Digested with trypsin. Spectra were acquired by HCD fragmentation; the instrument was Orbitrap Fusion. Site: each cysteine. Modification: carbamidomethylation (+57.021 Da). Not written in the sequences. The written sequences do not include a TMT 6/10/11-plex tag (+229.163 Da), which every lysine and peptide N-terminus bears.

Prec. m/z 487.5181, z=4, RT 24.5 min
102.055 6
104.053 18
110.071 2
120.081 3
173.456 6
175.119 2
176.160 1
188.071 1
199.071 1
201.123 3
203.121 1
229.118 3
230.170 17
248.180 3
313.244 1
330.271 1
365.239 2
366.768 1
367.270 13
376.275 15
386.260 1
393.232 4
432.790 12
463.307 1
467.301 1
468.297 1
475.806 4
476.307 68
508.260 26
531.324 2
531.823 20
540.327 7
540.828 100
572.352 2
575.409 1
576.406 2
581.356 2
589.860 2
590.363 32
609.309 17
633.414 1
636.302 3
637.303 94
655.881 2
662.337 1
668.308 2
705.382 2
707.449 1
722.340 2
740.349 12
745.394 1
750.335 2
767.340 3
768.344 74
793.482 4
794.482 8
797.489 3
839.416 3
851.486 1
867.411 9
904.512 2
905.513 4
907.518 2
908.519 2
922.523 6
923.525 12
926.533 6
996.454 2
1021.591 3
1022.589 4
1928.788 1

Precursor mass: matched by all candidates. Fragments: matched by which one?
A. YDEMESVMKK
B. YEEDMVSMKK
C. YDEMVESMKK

C, YDEMVESMKK. The number of matched b and y ions is 9 for A, 6 for B and 13 for C.

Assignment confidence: 0.99
Peaks accounted for: 376.275 is y1 | 367.270 is y2^2+ | 432.790 is y3^2+ | 476.307 is y4^2+ | 540.828 is y5^2+ | 590.363 is y6^2+ | 655.881 is y7^2+ | 393.232 is b1 | 508.260 is b2 | 637.303 is b3 | 768.344 is b4 | 867.411 is b5 | 996.454 is b6 | 467.301 is y4-18^2+ | 531.823 is y5-18^2+ | 581.356 is y6-18^2+ | 750.335 is b4-18 | 365.239 is a1 | 609.309 is a3 | 740.349 is a4 | 839.416 is a5 | 201.123 is internal VE-28 | 229.118 is internal VE | 705.382 is internal ESMK | 102.055 is immonium E | 104.053 is immonium M | 230.170 is whole tag